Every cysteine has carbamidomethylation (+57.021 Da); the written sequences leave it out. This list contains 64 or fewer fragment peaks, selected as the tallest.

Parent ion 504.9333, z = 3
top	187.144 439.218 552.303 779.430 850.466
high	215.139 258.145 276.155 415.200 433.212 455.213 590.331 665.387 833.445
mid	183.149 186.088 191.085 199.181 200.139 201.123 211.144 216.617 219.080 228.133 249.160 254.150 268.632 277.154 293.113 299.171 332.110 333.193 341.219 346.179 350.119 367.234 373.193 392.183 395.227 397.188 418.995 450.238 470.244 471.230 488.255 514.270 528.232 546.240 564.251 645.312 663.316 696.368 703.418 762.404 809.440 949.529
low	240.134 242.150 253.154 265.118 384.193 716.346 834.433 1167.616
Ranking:
1) TLMSMVANLLYEK 99%
Modifications: none; Elemental formula: C67H113N15O20S2; Monoisotopic mass: 1511.7728 Da
Ions assigned: 186.09: int AN, 187.14: a2, 191.09: int MS-CO, 200.14: int NL-CO, 215.14: b2, 219.08: int MS, 228.13: int NL, 249.16: int LY-CO, 258.15: y2-H2O, 265.12: int YE-CO, 276.16: y2, 277.15: int LY, 293.11: int YE, 299.17: int ANL, 332.11: int MSM-H2O, 333.19: y5^2, 341.22: int NLL, 346.18: b3, 350.12: int MSM, 415.20: b4-H2O, 433.21: b4, 439.22: y3, 546.24: b5-H2O, 552.30: y4, 564.25: b5, 645.31: b6-H2O, 663.32: b6, 665.39: y5, 716.35: b7-H2O, 762.40: y6-NH3, 779.43: y6, 833.45: y7-NH3, 850.47: y7, 949.53: y8, 1167.62: y10

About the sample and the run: Sample species: Homo sapiens. Sample conditions: run type: fraction series; material: cell lysate tryptic digest; method: 2D SCX-RP UHPLC-MS/MS, long gradients; fraction: SCX 20 mM salt step. Fragmentation mode: HCD.